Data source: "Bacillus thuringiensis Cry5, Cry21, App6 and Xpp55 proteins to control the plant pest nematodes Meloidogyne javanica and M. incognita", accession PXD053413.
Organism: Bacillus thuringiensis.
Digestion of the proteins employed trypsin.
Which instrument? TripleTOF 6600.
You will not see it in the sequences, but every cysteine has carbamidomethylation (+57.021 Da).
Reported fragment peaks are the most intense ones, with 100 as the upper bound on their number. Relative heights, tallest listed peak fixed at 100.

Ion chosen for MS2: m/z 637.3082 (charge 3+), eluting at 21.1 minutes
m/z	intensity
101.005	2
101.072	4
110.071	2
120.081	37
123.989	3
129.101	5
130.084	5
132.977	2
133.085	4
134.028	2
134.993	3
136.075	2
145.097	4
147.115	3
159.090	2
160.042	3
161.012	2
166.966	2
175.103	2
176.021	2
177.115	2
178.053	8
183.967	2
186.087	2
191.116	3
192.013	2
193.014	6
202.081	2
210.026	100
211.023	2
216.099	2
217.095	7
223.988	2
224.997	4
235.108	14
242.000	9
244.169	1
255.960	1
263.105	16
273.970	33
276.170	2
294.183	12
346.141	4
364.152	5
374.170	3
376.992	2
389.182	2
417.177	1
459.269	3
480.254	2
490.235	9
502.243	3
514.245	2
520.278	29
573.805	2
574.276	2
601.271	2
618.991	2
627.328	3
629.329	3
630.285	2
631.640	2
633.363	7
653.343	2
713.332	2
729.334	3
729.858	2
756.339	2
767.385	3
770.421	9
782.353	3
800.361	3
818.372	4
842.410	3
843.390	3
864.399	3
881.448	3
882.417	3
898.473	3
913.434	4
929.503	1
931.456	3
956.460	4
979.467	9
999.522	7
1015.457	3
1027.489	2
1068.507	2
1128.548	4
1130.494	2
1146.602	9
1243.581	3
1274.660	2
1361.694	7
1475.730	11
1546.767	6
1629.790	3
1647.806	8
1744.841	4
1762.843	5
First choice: FDTANSQFTQHLPEFK
Estimated probability: 0.99
Also possible: n/a
Mods: none; Formula: C87H124N22O27; Theoretical neutral mass: 1908.9006 Da; Precursor mass error: +1.1 ppm; Share of listed intensity explained: 44%; Bonds covered: 14 of 15; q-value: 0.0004; Measured neutral mass: 1908.903 Da
Fragment ions: 101.072 [Imm-Q]; 110.071 [Imm-H]; 120.081 [Imm-F]; 129.101 [y1-18]; 130.084 [y1-17]; 147.115 [y1]; 186.087 [AN internal]; 202.081 [NS internal]; 216.099 [SQ internal]; 235.108 [a2]; 263.105 [b2]; 276.170 [y2-18]; 294.183 [y2]; 346.141 [b3-18]; 364.152 [b3]; 374.170 [PEF internal]; 417.177 [b4-18]; 514.245 [FTQH internal]; 520.278 [y4]; 573.805 [y9^2]; 630.285 [b11-18^2]; 631.640 [precursor-17^3]; 633.363 [y5]; 729.858 [y12-17^2]; 770.421 [y6]; 800.361 [b14-17^2]; 881.448 [y7-17]; 882.417 [b15^2]; 898.473 [y7]; 999.522 [y8]; 1146.602 [y9]; 1274.660 [y10]; 1361.694 [y11]; 1475.730 [y12]; 1546.767 [y13]; 1629.790 [y14-18]; 1647.806 [y14]; 1744.841 [y15-18]; 1762.843 [y15]